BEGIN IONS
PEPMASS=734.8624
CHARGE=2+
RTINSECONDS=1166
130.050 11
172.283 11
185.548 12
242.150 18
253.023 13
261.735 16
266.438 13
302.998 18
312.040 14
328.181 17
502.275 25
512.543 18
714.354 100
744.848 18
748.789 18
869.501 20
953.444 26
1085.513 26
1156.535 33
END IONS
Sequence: LGAAADQQPDQAGAR [90%]
Modified residues: none
Formula: C59H97N21O23
Calculated mass: 1467.7066 Da
Intensity explained: 47%
Cleavages seen: 4 of 14
Protein's organism: Candidatus Thiodictyon
Annotation: b3 242.150; y5 502.275; y7 714.354; y9-NH3 953.444; y11 1156.535

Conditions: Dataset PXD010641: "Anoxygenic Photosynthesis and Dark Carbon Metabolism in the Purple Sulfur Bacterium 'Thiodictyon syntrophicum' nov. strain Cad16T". The analysed material came from Candidatus Thiodictyon syntrophicum str. Cad16. Sample details: strain: Cad16T; genome: GCA_002813775.1; material: cells from in situ dialysis bag culture; medium: autotrophic Pfennig's medium II; setting: Lake Cadagno chemocline, in situ. Proteins were cut into peptides with trypsin. MS2 spectra: HCD, acquired on Q Exactive.